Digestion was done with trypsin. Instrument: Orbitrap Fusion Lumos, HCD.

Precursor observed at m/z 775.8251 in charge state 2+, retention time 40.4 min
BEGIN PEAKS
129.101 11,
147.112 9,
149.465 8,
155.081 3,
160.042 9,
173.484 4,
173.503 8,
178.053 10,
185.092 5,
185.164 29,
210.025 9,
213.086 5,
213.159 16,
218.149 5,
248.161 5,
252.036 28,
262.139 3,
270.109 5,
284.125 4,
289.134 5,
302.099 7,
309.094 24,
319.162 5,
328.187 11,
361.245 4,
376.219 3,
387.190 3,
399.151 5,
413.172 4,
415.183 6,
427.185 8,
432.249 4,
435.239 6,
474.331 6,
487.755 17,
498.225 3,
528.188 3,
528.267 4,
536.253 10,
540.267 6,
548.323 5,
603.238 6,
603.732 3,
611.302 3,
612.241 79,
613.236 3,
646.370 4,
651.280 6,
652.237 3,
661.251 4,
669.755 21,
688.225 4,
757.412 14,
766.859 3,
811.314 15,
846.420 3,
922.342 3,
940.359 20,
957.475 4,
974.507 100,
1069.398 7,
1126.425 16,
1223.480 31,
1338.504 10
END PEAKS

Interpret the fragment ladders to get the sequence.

Given a precursor m/z of 775.8251 and a charge of 2+, the neutral mass equals 1549.636 Da.

Stepping through the y ions from the C-terminus, beginning from water plus a proton (19.018):
y1 147.112: +128.094 = K
y2 218.149: +71.037 = A
y4 376.219: +158.070 = possibly A + S, or G + T
y5 536.253: +160.034 = C(+57.02)
y6 651.280: +115.027 = D
y7 811.314: +160.034 = C(+57.02)
y8 940.359: +129.045 = E
y9 1069.398: +129.039 = E
y10 1126.425: +57.027 = G
y11 1223.480: +97.055 = P
y12 1338.504: +115.024 = D
From the final y ion to the full peptide (MH+): 212.14 = possibly L/I + V

b-ion ladder, read starting at the N-terminus, from a single proton (1.007):
b2 213.159: +212.152 = possibly L/I + V
b3 328.187: +115.028 = D
b? 611.302: +283.115 = possibly P + W

Together the steps give [212.152]DPGEEC[+57.0215]DC[+57.0215][158.070]AK, with each open stretch written as its mass.

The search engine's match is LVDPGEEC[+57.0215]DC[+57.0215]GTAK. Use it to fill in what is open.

The gap of 212.152 is LV, calculated 212.152.
The gap of 158.070 is GT, calculated 158.069.
Whole peptide: calculated 1549.639 Da, measured 1549.636.

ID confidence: 0.99
Labelled peaks: 147.112 -> y1, 218.149 -> y2, 376.219 -> y4, 536.253 -> y5, 651.280 -> y6, 811.314 -> y7, 940.359 -> y8, 1069.398 -> y9, 1126.425 -> y10, 1223.480 -> y11, 612.241 -> y11++, 1338.504 -> y12, 669.755 -> y12++, 213.159 -> b2, 328.187 -> b3, 611.302 -> b6, 129.101 -> y1-H2O, 922.342 -> y8-H2O, 603.238 -> y11-H2O++, 603.732 -> y11-NH3++, 661.251 -> y12-NH3++, 185.164 -> a2, 155.081 -> int. PG, 185.092 -> int. DP-CO, 213.086 -> int. DP, 270.109 -> int. DPG, 284.125 -> int. PGE, 399.151 -> int. DPGE, 413.172 -> int. PGEE, 688.225 -> int. PGEEC[+57.0215]D